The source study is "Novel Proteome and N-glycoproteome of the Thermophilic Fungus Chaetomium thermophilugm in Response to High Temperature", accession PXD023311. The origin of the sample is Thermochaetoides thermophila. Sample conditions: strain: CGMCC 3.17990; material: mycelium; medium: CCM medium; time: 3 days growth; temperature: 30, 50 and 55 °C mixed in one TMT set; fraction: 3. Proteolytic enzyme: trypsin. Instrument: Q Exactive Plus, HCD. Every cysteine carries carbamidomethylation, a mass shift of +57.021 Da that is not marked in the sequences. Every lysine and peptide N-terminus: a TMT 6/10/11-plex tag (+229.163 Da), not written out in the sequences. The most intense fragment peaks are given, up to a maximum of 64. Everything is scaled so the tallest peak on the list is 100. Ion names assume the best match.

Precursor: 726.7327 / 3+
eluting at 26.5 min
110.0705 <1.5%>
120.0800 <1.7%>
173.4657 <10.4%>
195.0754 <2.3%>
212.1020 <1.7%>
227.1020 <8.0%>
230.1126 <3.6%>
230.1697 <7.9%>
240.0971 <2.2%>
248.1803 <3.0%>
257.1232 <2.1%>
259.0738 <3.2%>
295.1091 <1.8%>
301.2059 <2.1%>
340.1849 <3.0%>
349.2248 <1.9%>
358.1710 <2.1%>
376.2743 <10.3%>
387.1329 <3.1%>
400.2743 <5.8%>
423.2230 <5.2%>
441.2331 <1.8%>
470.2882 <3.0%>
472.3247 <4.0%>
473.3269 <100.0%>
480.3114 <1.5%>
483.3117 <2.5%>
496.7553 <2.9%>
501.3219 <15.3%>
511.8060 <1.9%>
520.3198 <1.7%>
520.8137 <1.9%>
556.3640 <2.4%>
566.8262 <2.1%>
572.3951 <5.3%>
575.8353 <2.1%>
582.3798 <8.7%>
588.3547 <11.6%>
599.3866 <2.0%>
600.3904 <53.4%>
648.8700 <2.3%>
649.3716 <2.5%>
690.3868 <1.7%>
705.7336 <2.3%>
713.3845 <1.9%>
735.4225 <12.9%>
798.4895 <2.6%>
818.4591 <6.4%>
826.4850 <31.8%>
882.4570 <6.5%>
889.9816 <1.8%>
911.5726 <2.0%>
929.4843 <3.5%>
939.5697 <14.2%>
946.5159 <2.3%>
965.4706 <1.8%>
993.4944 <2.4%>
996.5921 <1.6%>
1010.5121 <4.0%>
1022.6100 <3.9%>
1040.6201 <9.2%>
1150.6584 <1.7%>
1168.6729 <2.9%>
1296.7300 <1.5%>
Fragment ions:
- y_1 +K, 376.2743
- y_2 +P, 473.3269
- y_3 +D, 588.3547
- y_4 +F, 735.4225
- y_5 +M(ox), 882.4570
- y_6 +Q, 1010.5121
- b_1 +A, 301.2059
- b_2 +V, 400.2743
- b_3 +T, 501.3219
- b_4 +V, 600.3904
- b_6 +PE, 826.4850
- b_7 +L, 939.5697
- b_8 +T, 1040.6201
- b_9 +Q, 1168.6729
- b_10 +Q, 1296.7300
- y_5-CH4SO, 818.4591
- y_6-CH4SO, 946.5159
- y_6-NH3, 993.4944
- y_6-H2O²⁺, 496.7553
- b_3-H2O, 483.3117
- b_4-H2O, 582.3798
- b_8-H2O, 1022.6100
- b_9-H2O, 1150.6584
- a_4, 572.3951
- a_6, 798.4895
- a_7, 911.5726
- int. TQ-H2O, 212.1020
- int. PE, 227.1020
- int. TQ, 230.1126
- int. QQ, 257.1232
- int. M(ox)F, 295.1091
- int. PEL, 340.1849
- int. TQQ, 358.1710
- int. PELT, 441.2331
- Imm-F, 120.0800
- cleaved tag, 230.1697
First choice: AVTVPELTQQM(ox)FDPK
Match probability: 99%
Alternative assignments: none in contention
Chemical formula: C92[13C]8H162N20[15N]2O29S
Calculated monoisotopic mass: 2177.1808 Da
Intensity explained: 83%
Bonds covered: 13 of 14
Source protein: Tubulin beta chain (CTHT_0041050, G0SA54)
Residues: 283-297
Taxon: Chaetomium thermophilum
Order taken from the database: P5-E6